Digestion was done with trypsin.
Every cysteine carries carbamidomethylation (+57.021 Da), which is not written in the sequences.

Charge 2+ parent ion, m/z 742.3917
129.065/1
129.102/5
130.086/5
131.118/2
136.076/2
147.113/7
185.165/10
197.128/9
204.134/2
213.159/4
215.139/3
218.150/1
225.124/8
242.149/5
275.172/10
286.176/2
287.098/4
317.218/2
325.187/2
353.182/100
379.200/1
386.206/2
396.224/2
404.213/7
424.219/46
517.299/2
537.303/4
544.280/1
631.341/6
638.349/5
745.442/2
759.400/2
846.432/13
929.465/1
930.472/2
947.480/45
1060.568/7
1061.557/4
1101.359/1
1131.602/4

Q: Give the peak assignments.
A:
* 147.113 = y1
* 218.150 = y2
* 275.172 = y3
* 404.213 = y4
* 517.299 = y5
* 631.341 = y6
* 759.400 = y7
* 846.432 = y8
* 947.480 = y9
* 1060.568 = y10
* 1131.602 = y11
* 225.124 = b2
* 353.182 = b3
* 424.219 = b4
* 537.303 = b5
* 638.349 = b6
* 129.102 = y1-H2O
* 130.086 = y1-NH3
* 386.206 = y4-H2O
* 929.465 = y9-H2O
* 197.128 = a2
* 325.187 = a3
* 396.224 = a4
* 129.065 = int. GA
* 215.139 = int. IT
* 242.149 = int. LQ
* 286.176 = int. AIT
* 930.472 = y9-H2O M+1

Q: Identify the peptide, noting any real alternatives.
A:
* [Gln->pyro-Glu]-QLQAITSQNLEGAK - 99%